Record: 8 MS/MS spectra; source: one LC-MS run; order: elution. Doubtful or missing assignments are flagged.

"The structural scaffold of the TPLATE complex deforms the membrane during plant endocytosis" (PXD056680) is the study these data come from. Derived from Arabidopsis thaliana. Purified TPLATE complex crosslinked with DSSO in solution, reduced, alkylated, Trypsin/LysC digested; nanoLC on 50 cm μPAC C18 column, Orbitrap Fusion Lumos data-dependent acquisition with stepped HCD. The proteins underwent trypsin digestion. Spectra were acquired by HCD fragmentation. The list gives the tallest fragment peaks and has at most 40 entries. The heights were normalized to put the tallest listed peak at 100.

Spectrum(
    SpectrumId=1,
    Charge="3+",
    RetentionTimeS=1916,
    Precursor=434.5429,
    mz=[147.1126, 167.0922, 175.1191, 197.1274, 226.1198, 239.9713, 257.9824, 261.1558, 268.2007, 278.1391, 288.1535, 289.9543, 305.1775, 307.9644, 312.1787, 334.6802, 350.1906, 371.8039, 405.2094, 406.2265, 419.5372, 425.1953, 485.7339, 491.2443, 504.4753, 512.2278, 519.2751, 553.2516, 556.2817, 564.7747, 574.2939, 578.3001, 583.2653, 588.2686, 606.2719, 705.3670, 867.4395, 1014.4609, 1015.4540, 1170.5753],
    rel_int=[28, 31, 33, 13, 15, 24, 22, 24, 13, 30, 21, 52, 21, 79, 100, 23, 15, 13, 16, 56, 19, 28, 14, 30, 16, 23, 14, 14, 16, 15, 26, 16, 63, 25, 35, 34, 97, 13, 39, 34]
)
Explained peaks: 147.1126: y1, 261.1558: y2, 491.2443: y4, 606.2719: y5, 1170.5753: y10, 425.1953: b3, 512.2278: b4, 583.2653: b5
Candidate: MVH(+57.02)SALDTENK, toss-up; alternatively (+57.02)-MVHSALDTENK, long shot
The doubt is over which residue is modified.
Observed mass: 1300.607 Da

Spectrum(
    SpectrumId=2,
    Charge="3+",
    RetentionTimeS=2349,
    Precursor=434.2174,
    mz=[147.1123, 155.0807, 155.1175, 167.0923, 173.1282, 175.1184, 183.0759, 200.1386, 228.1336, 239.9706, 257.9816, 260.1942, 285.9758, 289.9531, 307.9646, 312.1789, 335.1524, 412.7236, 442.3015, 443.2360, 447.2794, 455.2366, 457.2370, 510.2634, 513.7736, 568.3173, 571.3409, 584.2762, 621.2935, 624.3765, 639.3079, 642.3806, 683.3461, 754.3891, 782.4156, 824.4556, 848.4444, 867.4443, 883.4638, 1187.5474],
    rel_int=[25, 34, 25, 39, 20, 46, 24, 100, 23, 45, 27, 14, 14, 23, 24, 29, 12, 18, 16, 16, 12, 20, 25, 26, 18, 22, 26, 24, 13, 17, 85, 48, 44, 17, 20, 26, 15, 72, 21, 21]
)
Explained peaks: 147.1123: y1, 455.2366: y4, 568.3173: y5, 683.3461: y6, 782.4156: y7, 883.4638: y8, 1187.5474: y11, 173.1282: a2
Candidate: ISGC(+57.02)TVDIGH(+57.02)GK, likely
Observed mass: 1299.630 Da

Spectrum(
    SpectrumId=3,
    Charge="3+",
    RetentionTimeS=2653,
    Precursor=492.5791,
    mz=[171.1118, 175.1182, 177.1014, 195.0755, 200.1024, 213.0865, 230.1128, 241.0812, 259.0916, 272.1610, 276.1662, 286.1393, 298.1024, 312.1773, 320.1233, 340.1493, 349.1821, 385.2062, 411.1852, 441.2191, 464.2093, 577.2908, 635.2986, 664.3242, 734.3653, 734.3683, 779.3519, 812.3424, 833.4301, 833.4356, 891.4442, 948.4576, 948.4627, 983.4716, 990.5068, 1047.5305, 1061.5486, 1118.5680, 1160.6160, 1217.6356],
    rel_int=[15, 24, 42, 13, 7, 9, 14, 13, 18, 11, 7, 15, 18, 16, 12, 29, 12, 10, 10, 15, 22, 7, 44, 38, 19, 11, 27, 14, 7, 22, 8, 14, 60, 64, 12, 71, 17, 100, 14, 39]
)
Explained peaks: 175.1182: y1, 312.1773: y2, 441.2191: y3, 635.2986: y4, 734.3683: y5, 833.4356: y6, 948.4627: y7, 1047.5305: y8, 1118.5680: y9, 1217.6356: y10, 259.0916: b2, 241.0812: b2-H2O, 340.1493: b3-H2O, 411.1852: b4-H2O, 171.1118: int(VA), 286.1393: int(AVD), 385.2062: int(VAVD)
Candidate: EEVAVDVVH(+57.02)EHR, likely
Observed mass: 1474.715 Da

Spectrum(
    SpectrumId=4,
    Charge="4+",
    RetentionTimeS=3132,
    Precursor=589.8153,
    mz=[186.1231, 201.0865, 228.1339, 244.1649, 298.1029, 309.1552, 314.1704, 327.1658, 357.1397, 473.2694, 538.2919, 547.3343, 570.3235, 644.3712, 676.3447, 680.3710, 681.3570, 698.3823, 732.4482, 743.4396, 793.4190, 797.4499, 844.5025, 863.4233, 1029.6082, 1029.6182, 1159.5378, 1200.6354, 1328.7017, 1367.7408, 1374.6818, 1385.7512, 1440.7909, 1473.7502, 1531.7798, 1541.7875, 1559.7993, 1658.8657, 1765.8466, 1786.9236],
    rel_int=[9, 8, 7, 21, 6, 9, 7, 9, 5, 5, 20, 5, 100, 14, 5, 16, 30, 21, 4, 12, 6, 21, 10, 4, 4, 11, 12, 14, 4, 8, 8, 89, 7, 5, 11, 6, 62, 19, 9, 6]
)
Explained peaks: none
Candidate: unidentified
Observed mass: 2355.232 Da

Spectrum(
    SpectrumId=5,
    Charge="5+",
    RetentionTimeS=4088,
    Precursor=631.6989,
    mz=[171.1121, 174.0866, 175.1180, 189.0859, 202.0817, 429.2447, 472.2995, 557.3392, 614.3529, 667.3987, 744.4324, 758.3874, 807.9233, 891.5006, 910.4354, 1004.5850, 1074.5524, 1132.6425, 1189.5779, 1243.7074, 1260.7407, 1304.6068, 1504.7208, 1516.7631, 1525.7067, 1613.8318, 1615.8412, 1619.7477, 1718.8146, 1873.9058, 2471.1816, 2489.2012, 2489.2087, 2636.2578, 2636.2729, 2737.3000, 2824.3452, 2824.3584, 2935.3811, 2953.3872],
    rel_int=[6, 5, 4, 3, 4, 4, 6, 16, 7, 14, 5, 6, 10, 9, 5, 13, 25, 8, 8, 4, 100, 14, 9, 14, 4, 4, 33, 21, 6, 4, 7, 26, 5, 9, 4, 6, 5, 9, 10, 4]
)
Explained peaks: 175.1180: y1, 1074.5524: y9, 1189.5779: y10, 1304.6068: y11, 1504.7208: y13, 1619.7477: y14, 1718.8146: y15, 910.4354: y16^2, 2489.2012: y21, 2636.2729: y22, 2737.3000: y23, 2824.3452: y24, 2953.3872: y25, 202.0817: b2, 2471.1816: y21-H2O, 2935.3811: y25-H2O, 174.0866: a2
Candidate: NSESTFPLHQH(+57.02)TVDSLDDERPSIETSR, long shot; alternatively NSESTFPLH(+57.02)QHTVDSLDDERPSIETSR, long shot
The doubt is over which residue is modified.
Observed mass: 3153.458 Da

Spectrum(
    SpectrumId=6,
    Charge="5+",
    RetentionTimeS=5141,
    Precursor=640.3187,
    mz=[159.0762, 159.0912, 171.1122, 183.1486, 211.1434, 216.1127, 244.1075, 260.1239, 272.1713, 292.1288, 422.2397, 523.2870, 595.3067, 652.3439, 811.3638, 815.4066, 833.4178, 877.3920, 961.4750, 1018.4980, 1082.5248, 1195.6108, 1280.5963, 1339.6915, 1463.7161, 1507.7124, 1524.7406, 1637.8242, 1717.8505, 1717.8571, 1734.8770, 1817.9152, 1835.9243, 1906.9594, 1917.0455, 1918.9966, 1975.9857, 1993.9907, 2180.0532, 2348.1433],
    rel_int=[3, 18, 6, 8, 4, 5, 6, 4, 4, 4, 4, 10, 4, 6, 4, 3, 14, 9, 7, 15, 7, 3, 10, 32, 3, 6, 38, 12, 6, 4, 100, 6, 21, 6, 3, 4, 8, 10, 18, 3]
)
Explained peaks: none
Candidate: unknown
Observed mass: 3196.557 Da

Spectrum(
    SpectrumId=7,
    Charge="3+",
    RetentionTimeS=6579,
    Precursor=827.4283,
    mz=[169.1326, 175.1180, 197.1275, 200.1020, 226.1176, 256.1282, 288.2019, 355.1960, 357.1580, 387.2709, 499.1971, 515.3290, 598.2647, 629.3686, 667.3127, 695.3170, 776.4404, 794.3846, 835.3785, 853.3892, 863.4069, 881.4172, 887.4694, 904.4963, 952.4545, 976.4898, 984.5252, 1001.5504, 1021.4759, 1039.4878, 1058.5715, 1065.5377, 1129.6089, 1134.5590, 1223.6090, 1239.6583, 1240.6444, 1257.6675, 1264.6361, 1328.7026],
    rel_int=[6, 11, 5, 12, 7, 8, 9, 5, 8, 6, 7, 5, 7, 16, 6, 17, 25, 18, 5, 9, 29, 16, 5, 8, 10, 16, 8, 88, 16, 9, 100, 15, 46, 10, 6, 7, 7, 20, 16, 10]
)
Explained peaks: 175.1180: y1, 288.2019: y2, 387.2709: y3, 515.3290: y4, 629.3686: y5, 776.4404: y6, 904.4963: y7, 1001.5504: y8, 1058.5715: y9, 1129.6089: y10, 1257.6675: y11, 1328.7026: y12, 256.1282: b3, 355.1960: b4, 853.3892: b9, 952.4545: b10, 1039.4878: b11, 1223.6090: b13, 887.4694: y7-NH3, 984.5252: y8-NH3, 1240.6444: y11-NH3, 835.3785: b9-H2O, 1021.4759: b11-H2O, 1134.5590: b12-H2O, 169.1326: int(PV-CO), 197.1275: int(PV), 200.1020: int(AQ), 226.1176: int(PQ), 357.1580: int(PVC(+57.02))
Candidate: SAPVC(+57.02)GD(-18.01)LAVSLAQAGPQFNQVLR, very likely
Precursor mass error: -0.4 ppm; Observed mass: 2479.263 Da; Order not shown by the fragments: S1-P3, C5-A9

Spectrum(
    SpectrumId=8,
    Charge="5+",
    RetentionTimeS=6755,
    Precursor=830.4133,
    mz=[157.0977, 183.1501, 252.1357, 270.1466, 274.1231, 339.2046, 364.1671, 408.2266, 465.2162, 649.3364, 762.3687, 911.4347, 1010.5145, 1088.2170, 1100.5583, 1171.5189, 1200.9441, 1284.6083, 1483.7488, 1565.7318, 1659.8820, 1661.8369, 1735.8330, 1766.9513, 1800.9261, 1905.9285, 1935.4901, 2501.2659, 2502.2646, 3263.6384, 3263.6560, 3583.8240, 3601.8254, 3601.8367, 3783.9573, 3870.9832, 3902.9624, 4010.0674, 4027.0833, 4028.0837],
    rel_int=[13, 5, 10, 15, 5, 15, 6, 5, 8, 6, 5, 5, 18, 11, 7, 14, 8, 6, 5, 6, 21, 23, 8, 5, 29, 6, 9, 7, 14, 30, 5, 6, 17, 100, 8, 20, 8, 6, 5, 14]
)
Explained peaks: 762.3687: y13^2, 1483.7488: b25^2, 1171.5189: y19-NH3^2
Candidate: LQAYIDITKTLVNDSIFSQYM(+15.99)YKTLMSGSHMWAFK at M+1, long shot; alternatively LQAYIDITKTLVNDSIFSQYMYKTLM(+15.99)SGSHMWAFK at M+1, long shot; alternatively LQAYIDITKTLVNDSIFSQYMYKTLMSGSHM(+15.99)WAFK at M+1, long shot
The doubt is over which residue is modified.
Observed mass: 4147.030 Da (M+1 peak)